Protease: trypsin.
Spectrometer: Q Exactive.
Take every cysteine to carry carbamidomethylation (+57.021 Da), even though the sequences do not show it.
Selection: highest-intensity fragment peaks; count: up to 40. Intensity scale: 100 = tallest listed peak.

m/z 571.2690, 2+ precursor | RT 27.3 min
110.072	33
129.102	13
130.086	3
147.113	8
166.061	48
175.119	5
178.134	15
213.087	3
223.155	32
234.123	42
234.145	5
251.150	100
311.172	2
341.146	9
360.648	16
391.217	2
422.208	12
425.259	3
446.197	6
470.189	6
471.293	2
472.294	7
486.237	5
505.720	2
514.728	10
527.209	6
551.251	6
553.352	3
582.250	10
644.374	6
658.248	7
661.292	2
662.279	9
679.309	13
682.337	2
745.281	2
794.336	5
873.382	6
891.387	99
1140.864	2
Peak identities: 147.113 = y1, 234.145 = y2, 422.208 = y4, 551.251 = y5, 679.309 = y6, 794.336 = y7, 891.387 = y8, 446.197 = y8(2+), 514.728 = y9(2+), 251.150 = b2, 129.102 = y1-H2O, 130.086 = y1-NH3, 661.292 = y6-H2O, 662.279 = y6-NH3, 873.382 = y8-H2O, 505.720 = y9-H2O(2+), 223.155 = a2, 213.087 = internal PD, 341.146 = internal PDQ, 470.189 = internal PDQE, 527.209 = internal PDQEG, 658.248 = internal PDQEGM, 110.072 = imm H
Call: LHPDQEGMSK
Match probability: 99%
Mods: none | Molecular formula: C47H76N14O17S | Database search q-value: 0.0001 | Precursor neutral mass: 1140.523 Da | Stretches of unproven order: G7-M8